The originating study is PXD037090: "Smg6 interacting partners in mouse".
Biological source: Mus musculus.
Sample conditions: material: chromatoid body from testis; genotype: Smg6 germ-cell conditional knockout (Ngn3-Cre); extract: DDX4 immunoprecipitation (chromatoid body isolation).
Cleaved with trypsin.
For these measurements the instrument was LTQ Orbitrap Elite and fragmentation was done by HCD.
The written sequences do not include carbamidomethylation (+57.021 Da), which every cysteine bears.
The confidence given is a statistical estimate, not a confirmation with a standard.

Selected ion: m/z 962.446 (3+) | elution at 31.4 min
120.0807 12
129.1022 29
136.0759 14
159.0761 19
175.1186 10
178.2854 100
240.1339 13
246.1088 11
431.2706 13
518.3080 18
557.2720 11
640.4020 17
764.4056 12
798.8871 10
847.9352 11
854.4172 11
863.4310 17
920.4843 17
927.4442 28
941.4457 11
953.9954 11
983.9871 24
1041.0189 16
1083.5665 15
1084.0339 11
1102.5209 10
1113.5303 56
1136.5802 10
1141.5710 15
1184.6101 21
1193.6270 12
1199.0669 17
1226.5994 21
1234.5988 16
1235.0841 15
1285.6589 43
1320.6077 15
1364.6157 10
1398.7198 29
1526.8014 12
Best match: TGSGDADDSLLEQANNAIGEYFADRQK - almost certain
Formula: C120H185N35O48
Matched intensity: 45%
Protein match: WD repeat-containing protein 35 (Wdr35, Q8BND3)
Residues: 789-815
Organism: Mus musculus
Precursor neutral mass: 2884.316 Da
Residues whose order the peaks leave open: T1-G2, G4-D5, S9-L10, E12-Q13, A14-A17, G19-Y21, F22-D24, R25-K27
Fragment ions: 120.0807 is immonium F, 129.1022 is y(1)-H2O+, 136.0759 is immonium Y, 159.0761 is b(2)+, 246.1088 is b(3)+, 431.2706 is y(3)+, 557.2720 is y(9)++, 764.4056 is y(6)+, 798.8871 is y(14)++, 854.4172 is y(15)-NH3++, 927.4442 is y(16)++, 983.9871 is y(17)++, 1084.0339 is y(19)++, 1113.5303 is y(9)+, 1141.5710 is y(20)++, 1199.0669 is y(21)++, 1226.5994 is y(10)+, 1234.5988 is y(22)++, 1320.6077 is y(24)++